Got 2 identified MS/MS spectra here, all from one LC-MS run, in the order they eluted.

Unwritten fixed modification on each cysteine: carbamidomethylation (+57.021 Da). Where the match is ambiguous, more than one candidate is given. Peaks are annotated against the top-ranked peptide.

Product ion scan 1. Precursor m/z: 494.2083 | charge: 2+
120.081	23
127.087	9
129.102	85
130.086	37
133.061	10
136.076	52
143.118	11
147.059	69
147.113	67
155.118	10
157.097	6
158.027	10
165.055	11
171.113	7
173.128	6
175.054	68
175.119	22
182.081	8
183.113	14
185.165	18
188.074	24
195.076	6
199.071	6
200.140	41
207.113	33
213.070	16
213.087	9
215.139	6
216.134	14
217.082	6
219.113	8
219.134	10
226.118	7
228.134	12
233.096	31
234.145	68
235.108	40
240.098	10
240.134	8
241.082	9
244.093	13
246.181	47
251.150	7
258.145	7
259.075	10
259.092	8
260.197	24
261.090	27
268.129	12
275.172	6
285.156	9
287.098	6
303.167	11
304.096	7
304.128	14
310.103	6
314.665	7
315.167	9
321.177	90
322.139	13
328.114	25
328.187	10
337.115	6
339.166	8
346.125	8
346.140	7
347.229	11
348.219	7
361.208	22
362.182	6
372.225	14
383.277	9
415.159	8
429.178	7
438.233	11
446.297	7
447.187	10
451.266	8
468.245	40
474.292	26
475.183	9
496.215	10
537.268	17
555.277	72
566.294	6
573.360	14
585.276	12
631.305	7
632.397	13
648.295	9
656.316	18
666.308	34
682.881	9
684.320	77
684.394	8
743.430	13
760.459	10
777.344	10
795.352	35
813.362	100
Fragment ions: 120.081 imm(F) | 129.102 y(1)-H2O | 130.086 y(1)-NH3 | 147.059 a(1) | 147.113 y(1) | 175.054 b(1) | 199.071 ES-H2O internal | 207.113 SF-CO internal | 216.134 y(2)-H2O | 217.082 ES internal | 234.145 y(2) | 235.108 SF internal | 241.082 EE-H2O internal | 259.092 EE internal | 303.167 y(3)-H2O | 304.096 b(2) | 304.128 SFS-H2O internal | 321.177 y(3) | 322.139 SFS internal | 328.114 EES-H2O internal | 346.125 EES internal | 468.245 y(4) | 537.268 y(5)-H2O | 555.277 y(5) | 666.308 y(6)-H2O | 684.320 y(6) | 795.352 y(7)-H2O | 813.362 y(7)
Rank 1: (+43.01)-MEESFSSK, 0.99
Theoretical neutral mass: 986.4015 Da

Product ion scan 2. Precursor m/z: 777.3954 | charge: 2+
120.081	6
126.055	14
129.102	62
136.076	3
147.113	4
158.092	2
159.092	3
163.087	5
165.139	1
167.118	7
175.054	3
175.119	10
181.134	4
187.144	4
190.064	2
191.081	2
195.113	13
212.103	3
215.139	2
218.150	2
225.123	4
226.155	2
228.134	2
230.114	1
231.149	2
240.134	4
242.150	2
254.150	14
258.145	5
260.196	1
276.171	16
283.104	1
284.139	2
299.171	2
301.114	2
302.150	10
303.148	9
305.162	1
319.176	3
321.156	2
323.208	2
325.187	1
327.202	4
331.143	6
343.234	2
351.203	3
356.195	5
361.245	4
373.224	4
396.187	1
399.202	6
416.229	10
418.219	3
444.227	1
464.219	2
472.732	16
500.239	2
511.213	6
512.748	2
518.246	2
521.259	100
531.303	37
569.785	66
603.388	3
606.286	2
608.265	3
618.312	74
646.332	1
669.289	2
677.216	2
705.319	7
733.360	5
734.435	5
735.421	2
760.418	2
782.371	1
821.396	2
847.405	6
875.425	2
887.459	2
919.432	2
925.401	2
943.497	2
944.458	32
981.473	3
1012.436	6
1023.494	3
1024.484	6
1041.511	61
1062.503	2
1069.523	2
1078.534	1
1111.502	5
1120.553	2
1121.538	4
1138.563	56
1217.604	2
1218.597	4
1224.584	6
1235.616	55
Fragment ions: 120.081 imm(F) | 158.092 y(1)-NH3 | 159.092 imm(W) | 163.087 a(1) | 167.118 PP-CO internal | 175.119 y(1) | 191.081 b(1) | 195.113 PP internal | 212.103 PN internal | 226.155 KP internal | 302.150 b(2)-NH3 | 319.176 b(2) | 323.208 KPP internal | 396.187 PPNS internal | 399.202 b(3)-NH3 | 416.229 b(3) | 418.219 y(3) | 464.219 y(8)-NH3^2+ | 472.732 y(8)^2+ | 511.213 PPNSD internal | 512.748 y(9)-NH3^2+ | 521.259 y(9)^2+ | 531.303 y(4) | 569.785 y(10)^2+ | 608.265 PPPNSD internal | 618.312 y(11)^2+ | 646.332 y(5) | 733.360 y(6) | 847.405 y(7) | 944.458 y(8) | 1023.494 b(9) | 1024.484 y(9)-NH3 | 1041.511 y(9) | 1120.553 y(10)-H2O | 1121.538 y(10)-NH3 | 1138.563 y(10) | 1217.604 y(11)-H2O | 1218.597 y(11)-NH3 | 1235.616 y(11)
Rank 1: (+43.01)-FKPPPPNSDIGWR, 0.99
Theoretical neutral mass: 1552.7787 Da

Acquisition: Species sampled: Homo sapiens. The sample: clinical group: histologically normal; time: adult; material: CD4+ T cells; extract: basic reversed-phase peptide fractionation; method: basic reversed-phase fractionation, LTQ Orbitrap Elite; fraction: 10. Peptides were produced with trypsin as the protease. The data were collected using HCD fragmentation.